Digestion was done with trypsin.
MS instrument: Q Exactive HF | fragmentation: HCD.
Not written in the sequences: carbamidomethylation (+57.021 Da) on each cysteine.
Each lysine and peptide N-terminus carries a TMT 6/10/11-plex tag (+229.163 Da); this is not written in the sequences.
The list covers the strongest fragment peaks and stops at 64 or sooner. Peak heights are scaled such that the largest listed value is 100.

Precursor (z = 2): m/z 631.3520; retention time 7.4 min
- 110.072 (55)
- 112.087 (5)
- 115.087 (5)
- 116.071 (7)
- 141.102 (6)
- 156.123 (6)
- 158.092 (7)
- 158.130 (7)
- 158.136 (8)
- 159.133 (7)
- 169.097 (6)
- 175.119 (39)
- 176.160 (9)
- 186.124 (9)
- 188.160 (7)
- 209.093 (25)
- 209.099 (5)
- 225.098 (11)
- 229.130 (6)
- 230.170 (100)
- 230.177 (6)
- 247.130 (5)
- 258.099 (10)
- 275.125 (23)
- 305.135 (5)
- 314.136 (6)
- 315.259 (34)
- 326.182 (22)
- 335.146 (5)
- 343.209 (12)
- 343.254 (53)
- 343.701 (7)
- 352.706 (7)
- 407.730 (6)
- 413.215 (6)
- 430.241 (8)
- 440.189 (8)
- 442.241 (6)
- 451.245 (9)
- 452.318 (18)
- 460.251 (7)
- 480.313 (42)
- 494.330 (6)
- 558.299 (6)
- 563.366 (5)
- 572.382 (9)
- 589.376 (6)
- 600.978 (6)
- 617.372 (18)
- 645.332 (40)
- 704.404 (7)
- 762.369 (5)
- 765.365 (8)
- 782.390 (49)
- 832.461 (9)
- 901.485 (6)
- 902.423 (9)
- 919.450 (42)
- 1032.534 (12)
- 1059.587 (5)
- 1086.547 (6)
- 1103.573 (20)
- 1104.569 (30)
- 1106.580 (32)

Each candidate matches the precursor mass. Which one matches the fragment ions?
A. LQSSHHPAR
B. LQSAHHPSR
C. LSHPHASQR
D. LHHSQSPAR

It is D, LHHSQSPAR. Matched ions (b and y): 5 for A, 3 for B, 3 for C and 14 for D.

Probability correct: 0.99
What each peak is: 230.170 (cleaved tag) | 110.072 (H immonium) | 343.254 (b1) | 782.390 (y7) | 919.450 (y8) | 480.313 (b2) | 645.332 (y6) | 175.119 (y1) | 315.259 (a1) | 275.125 (int HH) | 326.182 (y3-NH3) | 452.318 (a2) | 617.372 (b3) | 343.209 (y3) | 225.098 (int HS) | 902.423 (y8-NH3) | 832.461 (b5) | 451.245 (b6-H2O^2) | 765.365 (y7-NH3) | 440.189 (int HSQS) | 430.241 (y4) | 460.251 (b6^2) | 352.706 (b4^2) | 704.404 (b4) | 158.092 (y1-NH3) | 343.701 (b4-H2O^2) | 589.376 (a3) | 229.130 (y2-NH3) | 141.102 (int PA-CO) | 407.730 (b5-H2O^2) | 558.299 (y5) | 169.097 (int PA) | 413.215 (y4-NH3) | 901.485 (b6-H2O) | 112.087 (R-NH3 immonium) | 247.130 (int HH-CO)